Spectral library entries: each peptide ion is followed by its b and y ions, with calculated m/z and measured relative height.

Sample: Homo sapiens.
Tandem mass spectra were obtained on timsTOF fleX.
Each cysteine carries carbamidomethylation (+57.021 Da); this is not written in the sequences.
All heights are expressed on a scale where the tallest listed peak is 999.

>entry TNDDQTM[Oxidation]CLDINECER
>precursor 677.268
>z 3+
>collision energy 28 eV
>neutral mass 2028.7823
(464.192;584) "y(3)"
(574.210;953) "b(5)"
(593.235;738) "y(4)"
(675.258;845) "b(6)"
(707.278;507) "y(5)"
(728.797;814) "y(11)(2+)"
(820.362;999) "y(6)"
(822.293;169) "b(7)"
(935.389;999) "y(7)"
(982.324;692) "b(8)"
(1210.435;492) "b(10)"
$$$$

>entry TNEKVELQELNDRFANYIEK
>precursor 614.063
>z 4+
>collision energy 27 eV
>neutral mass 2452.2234
(345.140;435) "b(3)"
(471.748;564) "b(8)(2+)"
(473.235;214) "b(4)"
(536.269;257) "b(9)(2+)"
(572.304;400) "b(5)"
(578.293;385) "y(9)(2+)"
(635.315;64) "y(10)(2+)"
(691.857;78) "y(11)(2+)"
(701.346;200) "b(6)"
(756.378;999) "y(12)(2+)"
(785.397;335) "b(13)(2+)"
(814.430;592) "b(7)"
(820.407;150) "y(13)(2+)"
(876.949;350) "y(14)(2+)"
(941.471;178) "y(15)(2+)"
(991.005;571) "y(16)(2+)"
(1071.532;442) "b(9)"
$$$$

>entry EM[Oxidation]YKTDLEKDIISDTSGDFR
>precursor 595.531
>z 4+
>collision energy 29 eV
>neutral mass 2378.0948
(322.187;367) "y(2)"
(341.661;425) "y(6)(2+)"
(437.214;477) "y(3)"
(494.236;425) "y(4)"
(581.268;999) "y(5)"
(613.288;541) "y(11)(2+)"
(635.287;438) "b(10)(2+)"
(682.315;902) "y(6)"
(691.829;528) "b(11)(2+)"
(748.371;458) "b(12)(2+)"
(784.318;58) "b(6)"
(791.887;329) "b(13)(2+)"
(797.342;477) "y(7)"
(849.401;464) "b(14)(2+)"
(884.374;464) "y(8)"
(897.402;258) "b(7)"
(899.924;387) "b(15)(2+)"
(1026.445;174) "b(8)"
(1110.543;264) "y(10)"
(1154.540;232) "b(9)"
(1269.567;71) "b(10)"
(1382.651;316) "b(11)"
$$$$

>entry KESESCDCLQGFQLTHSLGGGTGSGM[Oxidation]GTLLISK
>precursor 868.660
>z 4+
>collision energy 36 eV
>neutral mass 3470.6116
(234.145;290) "y(2)"
(347.229;526) "y(3)"
(460.313;226) "y(4)"
(468.265;978) "y(9)(2+)"
(498.673;774) "b(8)(2+)"
(540.292;763) "y(11)(2+)"
(573.397;236) "y(5)"
(590.816;827) "y(12)(2+)"
(619.245;795) "b(10)(2+)"
(619.326;666) "y(13)(2+)"
(647.756;924) "b(11)(2+)"
(647.837;505) "y(14)(2+)"
(674.445;97) "y(6)"
(676.348;483) "y(15)(2+)"
(721.282;483) "b(6)"
(721.290;440) "b(12)(2+)"
(731.466;945) "y(7)"
(776.406;730) "y(17)(2+)"
(785.319;881) "b(13)(2+)"
(836.309;279) "b(7)"
(841.861;945) "b(14)(2+)"
(878.502;623) "y(8)"
(892.385;140) "b(15)(2+)"
(895.459;655) "y(19)(2+)"
(935.523;644) "y(9)"
(952.001;655) "y(20)(2+)"
(960.914;892) "b(16)(2+)"
(996.340;473) "b(8)"
(1016.031;784) "y(21)(2+)"
(1022.555;505) "y(10)"
(1060.972;999) "b(18)(2+)"
(1079.577;644) "y(11)"
(1089.483;666) "b(19)(2+)"
(1089.565;398) "y(22)(2+)"
(1109.424;838) "b(9)"
(1117.994;601) "b(20)(2+)"
(1118.076;516) "y(23)(2+)"
(1146.505;311) "b(21)(2+)"
(1182.105;226) "y(24)(2+)"
(1197.028;107) "b(22)(2+)"
(1225.539;269) "b(23)(2+)"
(1269.055;526) "b(24)(2+)"
(1297.566;344) "b(25)(2+)"
(1441.572;601) "b(12)"
$$$$